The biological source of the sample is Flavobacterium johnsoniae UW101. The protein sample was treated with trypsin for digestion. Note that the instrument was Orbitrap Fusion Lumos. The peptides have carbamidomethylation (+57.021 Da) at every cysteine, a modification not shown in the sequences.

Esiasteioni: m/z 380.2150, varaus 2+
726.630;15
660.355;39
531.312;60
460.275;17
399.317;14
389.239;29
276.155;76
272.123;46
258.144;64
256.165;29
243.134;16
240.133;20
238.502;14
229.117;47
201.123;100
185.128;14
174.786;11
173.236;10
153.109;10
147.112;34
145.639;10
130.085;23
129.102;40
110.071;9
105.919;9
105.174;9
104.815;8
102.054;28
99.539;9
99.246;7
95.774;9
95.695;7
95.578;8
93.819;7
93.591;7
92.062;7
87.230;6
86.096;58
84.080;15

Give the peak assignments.
y1 +K = 147.112; y2 +E = 276.155; y3 +I = 389.239; y4 +A = 460.275; y5 +A = 531.312; y6 +E = 660.355; b2 +VE = 229.117; y1-H2O = 129.102; y1-NH3 = 130.085; y2-H2O = 258.144; a2 = 201.123; int. AI = 185.128; int. IE = 243.134; int. AAI = 256.165; int. EAA = 272.123; K-NH3 immonium = 84.080; L/I immonium = 86.096; E immonium = 102.054

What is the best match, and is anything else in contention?
VEAAIEK - 0.99

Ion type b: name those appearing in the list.
b2.

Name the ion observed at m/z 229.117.
The ion observed at m/z 229.117 is b2. It represents the first 2 residues (VE), charge 1+.